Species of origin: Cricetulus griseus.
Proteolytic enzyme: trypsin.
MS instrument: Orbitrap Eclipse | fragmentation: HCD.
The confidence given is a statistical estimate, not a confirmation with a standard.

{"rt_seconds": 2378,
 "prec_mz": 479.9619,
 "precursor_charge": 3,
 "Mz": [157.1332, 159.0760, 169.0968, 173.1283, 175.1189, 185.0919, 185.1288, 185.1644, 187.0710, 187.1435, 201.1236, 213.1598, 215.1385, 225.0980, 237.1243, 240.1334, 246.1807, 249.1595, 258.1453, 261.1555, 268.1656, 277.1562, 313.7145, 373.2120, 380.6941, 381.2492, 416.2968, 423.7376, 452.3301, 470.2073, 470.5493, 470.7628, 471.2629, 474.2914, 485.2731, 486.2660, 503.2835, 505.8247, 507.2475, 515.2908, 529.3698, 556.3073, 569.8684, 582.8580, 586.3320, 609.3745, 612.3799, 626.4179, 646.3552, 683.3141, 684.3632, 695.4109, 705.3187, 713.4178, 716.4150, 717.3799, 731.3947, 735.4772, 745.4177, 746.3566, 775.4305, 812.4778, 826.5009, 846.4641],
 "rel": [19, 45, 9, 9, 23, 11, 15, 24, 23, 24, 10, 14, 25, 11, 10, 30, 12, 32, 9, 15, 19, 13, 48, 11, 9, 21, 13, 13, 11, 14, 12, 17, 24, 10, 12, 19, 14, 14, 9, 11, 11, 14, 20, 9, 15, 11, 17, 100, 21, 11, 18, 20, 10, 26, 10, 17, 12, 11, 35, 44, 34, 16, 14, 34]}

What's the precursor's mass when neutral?
1436.864 Da = 3 × (m/z − 1.00728).

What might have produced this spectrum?
DALKGAQKPAVLVK (confidence 99%)

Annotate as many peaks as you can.
a(2)	159.08
b(2)	187.07
y(2)	246.18
int(PAV)	268.17
y(6)++	313.71
int(PAVL)	381.25
precursor-NH3+++	474.29
b(5)	485.27
y(10)++	505.82
y(5)	529.37
b(6)	556.31
y(11)++	569.87
y(6)	626.42
b(7)	684.36

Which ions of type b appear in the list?
b2, b5, b6 and b7.